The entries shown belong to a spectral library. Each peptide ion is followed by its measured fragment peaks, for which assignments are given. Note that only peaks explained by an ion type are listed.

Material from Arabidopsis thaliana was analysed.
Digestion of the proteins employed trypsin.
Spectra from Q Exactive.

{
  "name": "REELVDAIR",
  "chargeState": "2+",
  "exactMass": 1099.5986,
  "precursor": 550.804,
  "mz": [157.108,158.092,175.118,185.127,271.175,286.150,288.201,342.214,359.239,415.191,542.292,573.337,627.344,686.415,725.342,742.371,796.387,813.405,815.463,898.492,926.486,944.503],
  "intensity": [6,7,43,4,7,2,7,2,70,6,100,3,9,11,14,93,6,31,6,11,25,19],
  "ion": ["y1-H2O","y1-NH3","y1","internal AI","y2-NH3","b2","y2","y3-NH3","y3","b3","precursor-NH3(2+)","y5","b5","y6","b6-NH3","b6","b7-NH3","b7","y7","a8","b8","y8"]
}
Probability correct: 99%

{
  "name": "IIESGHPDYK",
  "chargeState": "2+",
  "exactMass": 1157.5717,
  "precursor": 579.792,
  "mz": [147.113,199.180,227.174,243.133,310.175,425.205,457.700,522.255,523.244,716.329,803.368,849.403,914.395,932.406,1045.490],
  "intensity": [6,62,17,4,16,5,5,44,10,9,23,8,28,100,15],
  "ion": ["y1","a2","b2","internal IE","y2","y3","y8-H2O(2+)","y4","y9(2+)","y6","y7","b8","y8-H2O","y8","y9"]
}
Probability correct: 99%

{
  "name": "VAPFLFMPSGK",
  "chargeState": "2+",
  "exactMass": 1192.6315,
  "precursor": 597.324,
  "mz": [141.102,143.118,147.112,169.097,171.112,186.123,187.107,204.132,217.133,233.164,242.111,245.128,261.158,268.165,291.165,316.165,358.211,370.208,388.218,408.227,429.251,501.249,505.280,512.270,519.261,636.317,666.327,779.410,926.476,1023.534],
  "intensity": [1,12,2,3,10,2,1,6,62,5,1,58,4,3,5,3,21,7,77,3,3,6,8,100,29,9,55,93,58,27],
  "ion": ["internal AP-CO","a2","y1","internal AP","b2","y2-H2O","y2-NH3","y2","internal PF-CO","internal FL-CO","internal PSG","internal PF","internal FL","b3","y3","internal APF","internal PFL","y4-H2O","y4","internal FLF","internal APFL","y5-H2O","internal PFLF","y9(2+)","y5","internal PFLFM","y6","y7","y8","y9"]
}
Probability correct: 99%

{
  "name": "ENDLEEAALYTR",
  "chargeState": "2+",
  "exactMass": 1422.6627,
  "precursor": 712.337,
  "mz": [175.118,201.123,215.137,216.096,226.080,227.061,229.118,230.076,243.131,244.090,259.091,276.164,341.107,343.157,359.117,372.175,439.226,454.189,472.200,552.313,583.231,623.348,694.383,823.424,934.458,952.466,1065.549,1180.579],
  "intensity": [7,7,3,5,16,2,4,4,3,6,3,9,38,5,24,3,24,11,5,22,7,44,62,83,9,100,24,28],
  "ion": ["y1","internal DL-CO","internal LE-CO","a2","b2-H2O","b2-NH3","internal DL","internal ND","internal LE","b2","internal EE","y2","b3-H2O","internal NDL","b3","internal LEE","y3","b4-H2O","b4","y4","b5-H2O","y5","y6","y7","y8-H2O","y8","y9","y10"]
}
Probability correct: 99%

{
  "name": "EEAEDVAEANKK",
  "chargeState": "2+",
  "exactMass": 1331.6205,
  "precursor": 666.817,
  "mz": [147.114,173.093,201.088,231.098,241.080,259.092,312.119,316.114,330.129,460.288,537.775,556.191,589.331,657.813,660.367,759.439,874.462,1003.501,1074.537],
  "intensity": [13,11,32,58,31,45,37,30,19,40,42,25,24,95,100,42,76,35,75],
  "ion": ["y1","internal EA-CO","internal EA","a2","b2-H2O","b2","b3-H2O","internal AED","b3","y4","y10(2+)","b5-H2O","y5","precursor-H2O(2+)","y6","y7","y8","y9","y10"]
}
Probability correct: 99%